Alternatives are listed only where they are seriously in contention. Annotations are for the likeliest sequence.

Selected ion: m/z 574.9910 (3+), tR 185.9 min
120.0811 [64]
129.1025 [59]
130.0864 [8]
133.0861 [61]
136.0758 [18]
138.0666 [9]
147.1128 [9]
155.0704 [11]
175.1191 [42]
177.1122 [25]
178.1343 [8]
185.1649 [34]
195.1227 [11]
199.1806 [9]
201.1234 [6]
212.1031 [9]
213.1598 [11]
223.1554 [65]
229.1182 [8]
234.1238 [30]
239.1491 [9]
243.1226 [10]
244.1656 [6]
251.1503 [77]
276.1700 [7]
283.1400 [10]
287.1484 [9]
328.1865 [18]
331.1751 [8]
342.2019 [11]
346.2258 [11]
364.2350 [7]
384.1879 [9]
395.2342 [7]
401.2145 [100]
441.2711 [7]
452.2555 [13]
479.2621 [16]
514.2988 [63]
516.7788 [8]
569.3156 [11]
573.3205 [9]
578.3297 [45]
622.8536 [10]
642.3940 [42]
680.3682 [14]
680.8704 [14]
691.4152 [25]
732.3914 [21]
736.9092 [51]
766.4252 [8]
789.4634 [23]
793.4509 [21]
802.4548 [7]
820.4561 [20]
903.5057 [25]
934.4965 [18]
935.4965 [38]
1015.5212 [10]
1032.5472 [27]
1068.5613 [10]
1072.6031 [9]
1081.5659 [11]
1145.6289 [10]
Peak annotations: y1 (175.1191) | y3 (401.2145) | y4 (514.2988) | y5 (642.3940) | y6 (789.4634) | y6++ (395.2342) | y7 (903.5057) | y7++ (452.2555) | y8 (1032.5472) | y8++ (516.7788) | y9 (1145.6289) | y9++ (573.3205) | y10++ (622.8536) | y11++ (680.3682) | y12++ (736.9092) | y13++ (793.4509) | b2 (251.1503) | b3 (364.2350) | b4 (479.2621) | b5 (578.3297) | b6 (691.4152) | b7 (820.4561) | b8 (934.4965) | b9 (1081.5659) | y3-NH3 (384.1879) | y8-NH3 (1015.5212) | b3-H2O (346.2258) | a2 (223.1554) | precursor-NH3+++ (569.3156) | int(VI-CO) (185.1649) | int(LD-CO) (201.1234) | int(VI) (213.1598) | int(LD) (229.1182) | int(FK) (276.1700) | int(LDV) (328.1865) | int(LLD) (342.2019) | int(LLDV) (441.2711) | imm F (120.0811) | y11++ M+1 (680.8704)
Candidates:
- HLLDVIENFKIPER (confidence 99%)
Modified residues: none
Precursor error: +2.7 ppm
Explained intensity: 70%
Backbone bonds with an ion: 12 of 13
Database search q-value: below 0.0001
Protein's organism: Drosophila melanogaster
Measured neutral mass: 1721.951 Da
Stretches of unproven order: P12-E13

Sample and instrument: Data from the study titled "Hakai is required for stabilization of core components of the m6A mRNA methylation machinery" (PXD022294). The material is from Drosophila melanogaster. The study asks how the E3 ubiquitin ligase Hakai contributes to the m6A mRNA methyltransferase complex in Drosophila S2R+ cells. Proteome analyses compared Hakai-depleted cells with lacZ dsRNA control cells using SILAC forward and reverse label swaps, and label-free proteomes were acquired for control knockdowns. Experimental condition: strain: S2R+; material: cells; genotype: control knockdown (lacZ dsRNA). The digest was prepared with trypsin. Fragmentation was carried out by HCD, with Q Exactive Plus as the instrument.